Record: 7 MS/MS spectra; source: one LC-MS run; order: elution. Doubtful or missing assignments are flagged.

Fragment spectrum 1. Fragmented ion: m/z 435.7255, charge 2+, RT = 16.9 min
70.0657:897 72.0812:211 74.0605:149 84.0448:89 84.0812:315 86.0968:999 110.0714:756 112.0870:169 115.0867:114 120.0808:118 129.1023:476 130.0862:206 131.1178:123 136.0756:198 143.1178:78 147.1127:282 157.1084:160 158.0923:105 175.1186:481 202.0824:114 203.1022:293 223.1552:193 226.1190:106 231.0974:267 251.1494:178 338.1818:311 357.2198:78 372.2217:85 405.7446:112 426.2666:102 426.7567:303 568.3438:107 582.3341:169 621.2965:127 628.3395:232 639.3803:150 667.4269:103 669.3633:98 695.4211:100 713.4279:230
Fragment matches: 147.1127: y1, 582.3341: y5, 669.3633: y6, 202.0824: b2, 129.1023: y1-H2O, 130.0862: y1-NH3, 84.0812: K-NH3 immonium, 86.0968: L/I immonium, 110.0714: H immonium
Likeliest peptide: SNSHNALK
Certainty: 0.55
Other contenders: none in contention
Observed mass: 869.436 Da

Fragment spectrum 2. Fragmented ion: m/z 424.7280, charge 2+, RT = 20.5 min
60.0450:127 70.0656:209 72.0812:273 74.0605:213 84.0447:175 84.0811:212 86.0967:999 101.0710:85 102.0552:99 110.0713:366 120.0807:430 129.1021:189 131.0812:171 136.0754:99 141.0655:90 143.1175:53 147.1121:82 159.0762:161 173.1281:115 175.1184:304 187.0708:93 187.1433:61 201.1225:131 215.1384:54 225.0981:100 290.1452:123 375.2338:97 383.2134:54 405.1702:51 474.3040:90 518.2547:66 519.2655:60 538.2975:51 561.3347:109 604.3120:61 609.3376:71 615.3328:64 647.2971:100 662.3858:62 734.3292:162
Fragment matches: 175.1184: y1, 375.2338: y3, 474.3040: y4, 561.3347: y5, 662.3858: y6, 187.0708: b2, 159.0762: a2, 60.0450: S immonium, 72.0812: V immonium, 74.0605: T immonium, 86.0967: L/I immonium
Likeliest peptide: ADTSVLSR
Certainty: 0.99
Other contenders: none in contention
From protein: Methylmalonate-semialdehyde/malonate-semialdehyde dehydrogenase [acylating], mitochondrial (ALDH6A1, Q02252) | Observed mass: 847.441 Da | Cleavage: one end was not made by the enzyme

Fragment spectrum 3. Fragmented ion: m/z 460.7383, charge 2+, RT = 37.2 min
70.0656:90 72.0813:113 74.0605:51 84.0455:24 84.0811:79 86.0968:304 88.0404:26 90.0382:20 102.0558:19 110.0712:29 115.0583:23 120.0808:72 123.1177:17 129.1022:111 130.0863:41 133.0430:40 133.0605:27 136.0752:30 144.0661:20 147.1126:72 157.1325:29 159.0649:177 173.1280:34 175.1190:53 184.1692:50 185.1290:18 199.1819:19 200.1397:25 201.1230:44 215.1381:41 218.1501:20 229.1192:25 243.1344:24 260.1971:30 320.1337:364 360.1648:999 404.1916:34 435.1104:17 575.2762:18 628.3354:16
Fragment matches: nothing assigned
Likeliest peptide: unidentified
Observed mass: 919.462 Da

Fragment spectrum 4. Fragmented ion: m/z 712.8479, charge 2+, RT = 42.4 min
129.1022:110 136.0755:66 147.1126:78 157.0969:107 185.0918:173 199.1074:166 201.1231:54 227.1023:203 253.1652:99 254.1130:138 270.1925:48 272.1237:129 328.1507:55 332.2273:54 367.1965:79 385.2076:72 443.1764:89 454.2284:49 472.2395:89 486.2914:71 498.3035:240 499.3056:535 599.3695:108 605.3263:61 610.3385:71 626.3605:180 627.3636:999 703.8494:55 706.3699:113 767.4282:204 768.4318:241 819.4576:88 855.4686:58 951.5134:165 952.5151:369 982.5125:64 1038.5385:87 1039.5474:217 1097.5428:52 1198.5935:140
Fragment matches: 147.1126: y1, 332.2273: y3, 605.3263: y6, 706.3699: y7, 819.4576: y8, 982.5125: y9, 1097.5428: y10, 1198.5935: y11, 227.1023: b2, 328.1507: b3, 443.1764: b4, 129.1022: y1-H2O, 199.1074: a2, 703.8494: prec-H2O(2+), 136.0755: Y immonium
Likeliest peptide: PETDYLTGTDGKK
Certainty: 0.99
Other contenders: none in contention
From protein: Aconitate hydratase, mitochondrial (ACO2, Q99798) | Observed mass: 1423.681 Da | Cleavage: one end was not made by the enzyme

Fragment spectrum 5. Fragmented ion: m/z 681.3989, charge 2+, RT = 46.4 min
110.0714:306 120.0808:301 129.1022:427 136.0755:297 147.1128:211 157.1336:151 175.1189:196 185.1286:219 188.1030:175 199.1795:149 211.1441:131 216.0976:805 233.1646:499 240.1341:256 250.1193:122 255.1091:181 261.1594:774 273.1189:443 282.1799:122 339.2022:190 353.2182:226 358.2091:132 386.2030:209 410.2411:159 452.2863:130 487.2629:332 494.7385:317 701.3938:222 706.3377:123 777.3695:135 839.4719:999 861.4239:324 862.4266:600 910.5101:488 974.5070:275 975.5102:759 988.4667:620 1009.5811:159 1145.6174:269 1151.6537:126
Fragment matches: 175.1189: y1, 839.4719: y9, 910.5101: y10, 1009.5811: y11, 1151.6537: y13, 211.1441: b2, 282.1799: b3, 353.2182: b4, 452.2863: b5, 240.1341: internal-PAA, 339.2022: internal-PAAV, 410.2411: internal-PAAVA
Likeliest peptide: LPAAVAPAGPASLAR
Certainty: 0.90
Other contenders: none in contention
From protein: 6-phosphogluconolactonase (PGLS, O95336) | Observed mass: 1360.783 Da | Cleavage: one end was not made by the enzyme

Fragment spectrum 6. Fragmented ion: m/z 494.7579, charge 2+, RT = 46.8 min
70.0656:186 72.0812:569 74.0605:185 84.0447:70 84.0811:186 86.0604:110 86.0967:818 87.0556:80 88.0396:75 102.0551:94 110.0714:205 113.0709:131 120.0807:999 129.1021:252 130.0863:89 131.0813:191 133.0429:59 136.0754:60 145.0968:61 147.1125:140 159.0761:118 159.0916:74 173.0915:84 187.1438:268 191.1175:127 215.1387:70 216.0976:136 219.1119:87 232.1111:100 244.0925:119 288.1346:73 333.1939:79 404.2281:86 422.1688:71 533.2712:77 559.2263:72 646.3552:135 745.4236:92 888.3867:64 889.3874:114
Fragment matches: 147.1125: y1, 333.1939: y2, 404.2281: y3, 533.2712: y4, 646.3552: y5, 745.4236: y6, 244.0925: b2, 129.1021: y1-H2O, 130.0863: y1-NH3, 87.0556: a1, 216.0976: a2, 72.0812: V immonium, 84.0447: E-H2O immonium, 84.0811: K-NH3 immonium, 86.0967: L/I immonium, 102.0551: E immonium, 159.0916: W immonium
Likeliest peptide: NEVLEAWK
Certainty: 0.99
Other contenders: none in contention
From protein: Spectrin beta chain, non-erythrocytic 1 (SPTBN1, Q01082) | Observed mass: 987.501 Da | Cleavage: one end was not made by the enzyme

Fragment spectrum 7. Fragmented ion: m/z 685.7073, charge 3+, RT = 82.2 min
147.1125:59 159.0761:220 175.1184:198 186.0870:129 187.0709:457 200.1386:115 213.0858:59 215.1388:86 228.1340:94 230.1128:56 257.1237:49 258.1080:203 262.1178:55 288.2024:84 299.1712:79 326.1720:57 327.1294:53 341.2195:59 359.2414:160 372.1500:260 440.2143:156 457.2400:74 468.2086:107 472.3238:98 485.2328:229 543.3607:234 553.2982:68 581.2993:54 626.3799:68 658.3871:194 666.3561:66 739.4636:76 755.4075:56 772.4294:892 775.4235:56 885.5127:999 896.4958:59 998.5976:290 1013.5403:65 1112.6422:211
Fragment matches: 147.1125: y1, 775.4235: y7, 626.3799: b4, 739.4636: b5, 1013.5403: b7
Likeliest peptide: [Carbamidomethyl]-RWLLLC[Carbamidomethyl]NPGLADTIVEK
Certainty: 0.30
Other contenders: none in contention
Observed mass: 2054.100 Da

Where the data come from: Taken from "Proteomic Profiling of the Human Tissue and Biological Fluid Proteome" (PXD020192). Sample from Homo sapiens. Label-free LC-MS/MS profiling of the normal human proteome across histologically normal tissues and organs collected at autopsy, combined with biological fluid data from healthy individuals. Tissues were pooled by tissue type and processed in duplicate; the runs here cover two brain regions. Pulverized frozen autopsy tissue extracted with 0.2% RapiGest in ammonium bicarbonate, pooled by tissue type, reduced with DTT, alkylated with iodoacetamide, trypsin digested; label-free LC-MS/MS on Q Exactive HF-X. Conditions of this sample: material: medulla oblongata; clinical group: normal. enzyme=trypsin. How were the ions fragmented? By HCD.